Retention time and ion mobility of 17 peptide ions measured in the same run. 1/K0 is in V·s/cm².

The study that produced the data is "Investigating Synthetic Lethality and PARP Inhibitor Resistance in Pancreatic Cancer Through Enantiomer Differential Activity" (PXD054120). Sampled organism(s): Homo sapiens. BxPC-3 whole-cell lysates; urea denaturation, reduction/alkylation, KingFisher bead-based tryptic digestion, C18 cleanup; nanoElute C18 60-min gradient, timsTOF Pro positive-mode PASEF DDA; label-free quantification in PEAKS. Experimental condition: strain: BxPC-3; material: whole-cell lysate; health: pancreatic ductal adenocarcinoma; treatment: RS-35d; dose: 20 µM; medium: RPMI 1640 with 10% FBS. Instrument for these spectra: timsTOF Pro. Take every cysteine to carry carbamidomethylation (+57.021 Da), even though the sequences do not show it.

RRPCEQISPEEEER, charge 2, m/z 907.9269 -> 1/K0 1.041, RT 14.4 min
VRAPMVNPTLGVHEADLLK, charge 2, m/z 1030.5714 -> 1/K0 1.214, RT 34.9 min
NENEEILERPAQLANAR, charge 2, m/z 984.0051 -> 1/K0 1.159, RT 29.7 min
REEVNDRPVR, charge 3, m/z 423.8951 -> 1/K0 0.776, RT 7.6 min
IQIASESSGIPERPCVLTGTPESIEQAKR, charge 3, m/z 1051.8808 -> 1/K0 1.084, RT 33.9 min
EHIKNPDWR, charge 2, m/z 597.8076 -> 1/K0 0.907, RT 14.4 min
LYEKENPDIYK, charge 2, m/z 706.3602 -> 1/K0 0.995, RT 20.3 min
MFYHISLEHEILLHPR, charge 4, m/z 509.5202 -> 1/K0 0.806, RT 36.1 min
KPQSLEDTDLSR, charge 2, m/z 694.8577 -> 1/K0 0.973, RT 18.4 min
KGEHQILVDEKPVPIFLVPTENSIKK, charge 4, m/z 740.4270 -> 1/K0 1.013, RT 36.3 min
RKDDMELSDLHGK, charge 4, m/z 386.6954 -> 1/K0 0.737, RT 16.0 min
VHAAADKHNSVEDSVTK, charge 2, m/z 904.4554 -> 1/K0 1.123, RT 11.9 min
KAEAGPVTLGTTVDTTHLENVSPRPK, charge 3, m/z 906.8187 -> 1/K0 1.122, RT 29.1 min
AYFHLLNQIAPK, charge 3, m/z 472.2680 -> 1/K0 0.799, RT 35.9 min
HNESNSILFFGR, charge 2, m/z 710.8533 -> 1/K0 0.985, RT 34.5 min
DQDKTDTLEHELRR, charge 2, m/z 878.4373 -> 1/K0 1.107, RT 19.7 min
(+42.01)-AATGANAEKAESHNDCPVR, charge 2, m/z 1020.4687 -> 1/K0 1.187, RT 16.9 min